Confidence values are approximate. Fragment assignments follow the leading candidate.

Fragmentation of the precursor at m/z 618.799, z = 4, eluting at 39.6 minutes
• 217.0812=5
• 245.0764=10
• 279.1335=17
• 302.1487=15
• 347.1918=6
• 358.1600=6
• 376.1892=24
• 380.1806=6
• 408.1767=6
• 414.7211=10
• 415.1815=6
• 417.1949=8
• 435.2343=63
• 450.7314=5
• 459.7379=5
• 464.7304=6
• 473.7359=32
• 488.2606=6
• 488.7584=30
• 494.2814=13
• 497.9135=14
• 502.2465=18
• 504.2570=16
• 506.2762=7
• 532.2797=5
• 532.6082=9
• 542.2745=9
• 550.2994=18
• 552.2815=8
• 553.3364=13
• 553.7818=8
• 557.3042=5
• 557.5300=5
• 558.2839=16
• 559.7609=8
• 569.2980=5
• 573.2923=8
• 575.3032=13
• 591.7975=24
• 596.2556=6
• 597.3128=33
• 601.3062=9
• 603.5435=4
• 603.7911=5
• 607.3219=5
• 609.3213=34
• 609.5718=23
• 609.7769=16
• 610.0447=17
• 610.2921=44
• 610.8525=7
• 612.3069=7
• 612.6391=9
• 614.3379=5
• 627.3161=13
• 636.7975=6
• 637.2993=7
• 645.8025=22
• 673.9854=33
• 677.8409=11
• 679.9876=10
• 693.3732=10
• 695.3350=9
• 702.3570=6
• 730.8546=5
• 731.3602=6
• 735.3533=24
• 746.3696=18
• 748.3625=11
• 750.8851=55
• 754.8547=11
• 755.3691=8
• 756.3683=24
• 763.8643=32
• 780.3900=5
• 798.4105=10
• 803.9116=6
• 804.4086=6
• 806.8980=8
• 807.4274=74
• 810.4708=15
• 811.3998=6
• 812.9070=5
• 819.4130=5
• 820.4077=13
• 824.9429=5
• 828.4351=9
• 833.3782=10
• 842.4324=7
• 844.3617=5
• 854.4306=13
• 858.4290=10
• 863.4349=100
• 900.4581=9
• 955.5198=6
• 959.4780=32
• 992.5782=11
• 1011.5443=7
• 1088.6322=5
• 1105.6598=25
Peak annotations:
| m/z | ion |
|---|---|
| 435.2343 | y3 |
| 591.7975 | y10 2+ |
| 627.3161 | y11 2+ |
| 677.8409 | y12 2+ |
| 735.3533 | y13 2+ |
| 763.8643 | y14 2+ |
| 820.4077 | y15 2+ |
| 833.3782 | b7 |
| 417.1949 | b7 2+ |
| 473.7359 | b8 2+ |
| 502.2465 | b9 2+ |
| 559.7609 | b10 2+ |
| 645.8025 | b12 2+ |
| 695.3350 | b13 2+ |
| 730.8546 | b14 2+ |
| 780.3900 | b15 2+ |
| 679.9876 | b19 3+ |
| 754.8547 | y14-H2O 2+ |
| 811.3998 | y15-H2O 2+ |
| 464.7304 | b8-H2O 2+ |
| 636.7975 | b12-H2O 2+ |
| 637.2993 | b12-H2O 2+ isotope |
| 731.3602 | b14 2+ isotope |
Top candidate: TTRPETM(ox)LGDTAVAVHPEDPRY (prob. 0.90)
Mods: oxidation on M7
Formula: C105H166N30O37S
Explained intensity: 24%
Cleavages seen: 10 of 21
Measured neutral mass: 2471.167 Da
Peptide ends: one end was not made by the enzyme
Stretches of unproven order: T1-M7, H16-D19, P20-Y22

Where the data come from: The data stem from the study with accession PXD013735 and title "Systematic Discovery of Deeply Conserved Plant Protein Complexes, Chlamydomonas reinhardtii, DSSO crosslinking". The sample material stems from Chlamydomonas reinhardtii. Co-fractionation and crosslinking mass spectrometry to discover conserved protein complexes in Chlamydomonas reinhardtii. A native cell extract was separated by size exclusion chromatography. Each fraction was crosslinked with DSSO and digested with trypsin or chymotrypsin, and each digest was run twice. Recorded for this sample: run type: fraction series; strain: UTEX 90; material: whole-cell native extract; treatment: DSSO crosslinking (0.5 mM, 1 hour); extract: size exclusion chromatography fraction of native extract; fraction: SEC fraction 10. Protein cleavage by chymotrypsin. These are CID spectra acquired on Orbitrap Fusion Lumos.